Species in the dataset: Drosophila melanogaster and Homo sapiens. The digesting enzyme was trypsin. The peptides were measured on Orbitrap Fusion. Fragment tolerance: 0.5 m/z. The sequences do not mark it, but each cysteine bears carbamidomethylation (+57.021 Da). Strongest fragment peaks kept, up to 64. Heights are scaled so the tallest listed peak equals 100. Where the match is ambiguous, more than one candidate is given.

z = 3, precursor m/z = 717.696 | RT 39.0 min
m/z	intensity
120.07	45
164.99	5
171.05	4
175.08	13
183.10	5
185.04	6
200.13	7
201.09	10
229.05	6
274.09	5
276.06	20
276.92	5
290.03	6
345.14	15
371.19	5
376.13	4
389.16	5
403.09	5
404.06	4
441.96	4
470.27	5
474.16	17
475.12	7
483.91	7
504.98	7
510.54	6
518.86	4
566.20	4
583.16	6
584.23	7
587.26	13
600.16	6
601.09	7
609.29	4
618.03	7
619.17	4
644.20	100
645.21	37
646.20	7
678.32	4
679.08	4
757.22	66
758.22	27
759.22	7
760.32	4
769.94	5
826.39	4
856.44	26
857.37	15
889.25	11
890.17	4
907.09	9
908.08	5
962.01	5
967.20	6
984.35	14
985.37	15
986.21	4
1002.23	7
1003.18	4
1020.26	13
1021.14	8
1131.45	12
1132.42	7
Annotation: y1 +R 175.08; y2 +V 274.09; y3 +A 345.14; y4 +E 474.16; y5 +I 587.26; y6 +G 644.20; y7 +L 757.22; y8 +V 856.44; y9 +Q 984.35; y10 +F 1131.45; y10(2+) 566.20; b3 +TSS 276.06; b5 +ND 504.98; b6 +I 618.03; b8 +CE 907.09; b9 +I 1020.26; b9(2+) 510.54; b10(2+) +F 584.23; b6-H2O 600.16; b6-NH3 601.09; b8-H2O 889.25; b9-H2O 1002.23; Imm-F 120.07; y4 13C 475.12; y6 13C 645.21; y7 13C 758.22; y8 13C 857.37; b8 13C 908.08; b9-H2O 13C 1003.18; b9 13C 1021.14; y10 13C 1132.42
Top hit: TSSNDICEIFQVLGIEAVR
Estimated confidence: 0.99
Molecular formula: C92H151N25O32S; Monoisotopic mass: 2150.0678 Da; Share of listed intensity explained: 75%; Backbone bonds with an ion: 14 of 18; Precursor neutral mass: 2150.066 Da; Residues whose order the peaks leave open: T1-S3, N4-D5, C7-E8